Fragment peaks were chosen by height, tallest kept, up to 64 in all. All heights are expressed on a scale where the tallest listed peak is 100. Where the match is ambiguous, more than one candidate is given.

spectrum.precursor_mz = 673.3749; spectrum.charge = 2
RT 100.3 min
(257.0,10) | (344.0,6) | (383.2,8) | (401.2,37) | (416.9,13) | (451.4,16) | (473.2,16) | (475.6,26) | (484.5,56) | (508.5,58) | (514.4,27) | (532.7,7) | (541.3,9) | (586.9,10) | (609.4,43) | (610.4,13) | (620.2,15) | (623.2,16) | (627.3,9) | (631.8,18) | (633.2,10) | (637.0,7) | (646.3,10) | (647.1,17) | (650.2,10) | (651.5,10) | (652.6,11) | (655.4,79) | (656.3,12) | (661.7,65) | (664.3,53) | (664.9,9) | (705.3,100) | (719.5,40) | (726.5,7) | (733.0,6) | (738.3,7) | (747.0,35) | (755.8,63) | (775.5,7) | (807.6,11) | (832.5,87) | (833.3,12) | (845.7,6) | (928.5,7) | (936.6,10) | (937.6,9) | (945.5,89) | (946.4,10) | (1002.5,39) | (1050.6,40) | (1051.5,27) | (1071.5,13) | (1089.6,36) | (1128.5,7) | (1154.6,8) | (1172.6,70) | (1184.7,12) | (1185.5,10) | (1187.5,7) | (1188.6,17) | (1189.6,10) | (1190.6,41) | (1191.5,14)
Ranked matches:
#1 [TMTpro]-WEVLIGSTH	0.99
Modifications: a TMTpro tag on the N-terminus
Molecular formula: C56[13C]7H97N13[15N]2O17
Precursor error: -0.7 ppm
Intensity explained: 34%
Bond coverage: 7 of 8
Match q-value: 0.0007
Source protein: Syntaxin-binding protein 1 (Stxbp1, O08599)
Taxon: Mus musculus
Measured neutral mass: 1344.735 Da
Cleavage: one end was not made by the enzyme
Peak annotations:
y2	257.0
y3	344.0
y4	401.2
y6	627.3
y7	726.5
b2	620.2
b3	719.5
b4	832.5
b5	945.5
b6	1002.5
b7	1089.6
b8	1190.6
y4-18	383.2
b5-17	928.5
b7-18	1071.5
prec-18^2	664.3
b4 M+1	833.3
b5 M+1	946.4
b8 M+1	1191.5

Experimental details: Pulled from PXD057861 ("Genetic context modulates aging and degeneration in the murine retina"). Sample origin: Mus musculus. Half retinas extracted in methanol:acetonitrile:water, protein pellets resolubilized, reduced, alkylated, trypsin digested, C18 cleaned, TMTpro 16-plex labelled with pooled carrier; nanoLC 180 min on Orbitrap Eclipse with FAIMS, SPS MS3 real-time search, positive mode. Experimental condition: material: retina; mixed conditions: nine mouse strains at 4, 12 and 18 months, both sexes, plus pooled carrier channel. Digestion: trypsin. These are CID spectra acquired on Orbitrap Eclipse. Fragment masses are of low resolution, good to about 0.5 m/z.